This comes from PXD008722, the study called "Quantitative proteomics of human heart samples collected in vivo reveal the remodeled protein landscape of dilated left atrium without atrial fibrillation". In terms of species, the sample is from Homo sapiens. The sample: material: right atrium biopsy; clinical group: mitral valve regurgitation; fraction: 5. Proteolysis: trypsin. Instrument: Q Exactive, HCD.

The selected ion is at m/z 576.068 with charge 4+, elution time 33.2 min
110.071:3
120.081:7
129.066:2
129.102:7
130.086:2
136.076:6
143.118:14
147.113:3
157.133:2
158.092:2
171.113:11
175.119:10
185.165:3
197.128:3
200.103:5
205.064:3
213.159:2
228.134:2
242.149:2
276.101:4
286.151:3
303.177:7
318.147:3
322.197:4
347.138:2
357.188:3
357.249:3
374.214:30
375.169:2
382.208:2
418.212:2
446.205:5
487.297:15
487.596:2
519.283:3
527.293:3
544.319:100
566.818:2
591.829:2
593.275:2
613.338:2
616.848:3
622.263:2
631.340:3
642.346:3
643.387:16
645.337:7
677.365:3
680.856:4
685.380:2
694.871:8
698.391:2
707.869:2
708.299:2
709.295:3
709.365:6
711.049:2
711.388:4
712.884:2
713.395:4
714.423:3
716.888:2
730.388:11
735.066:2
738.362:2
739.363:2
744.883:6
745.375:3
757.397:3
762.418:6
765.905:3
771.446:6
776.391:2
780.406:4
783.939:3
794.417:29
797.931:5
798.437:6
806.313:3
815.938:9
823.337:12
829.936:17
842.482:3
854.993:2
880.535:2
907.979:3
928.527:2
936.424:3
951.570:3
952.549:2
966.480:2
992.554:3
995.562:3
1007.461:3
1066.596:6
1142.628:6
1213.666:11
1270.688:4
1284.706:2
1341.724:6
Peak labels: 175.119 y1 | 303.177 y2 | 374.214 y3 | 487.297 y4 | 544.319 y5 | 643.387 y6 | 322.197 y6++ | 714.423 y7 | 771.446 y8 | 842.482 y9 | 854.993 y17++ | 928.527 y18++ | 992.554 y20++ | 711.049 y21+++ | 171.113 b2 | 318.147 b3 | 375.169 b4 | 446.205 b5 | 593.275 b6 | 708.299 b7 | 645.337 b12++ | 694.871 b13++ | 730.388 b14++ | 765.905 b15++ | 794.417 b16++ | 829.936 b17++ | 907.979 b19++ | 158.092 y1-NH3 | 286.151 y2-NH3 | 357.188 y3-NH3 | 527.293 y5-NH3 | 995.562 y11-NH3 | 382.208 b5-CH4SO | 757.397 b15-NH3++ | 143.118 a2 | 418.212 a5 | 129.066 int GA | 197.128 int PV | 200.103 int AQ | 205.064 int M[Oxidation]G | 228.134 int GAV | 242.149 int VAA | 276.101 int AM[Oxidation]G | 347.138 int AM[Oxidation]GA | 120.081 immonium F | 711.388 y21+++ isotope
Proposed peptide: VAM[Oxidation]GAFDKTRPVVAAGAVGLAQR
Estimated confidence: secure, 99%
Mods: oxidation on M3 | Calculated monoisotopic mass: 2300.2423 Da | Matched intensity: 65% | Species: Homo sapiens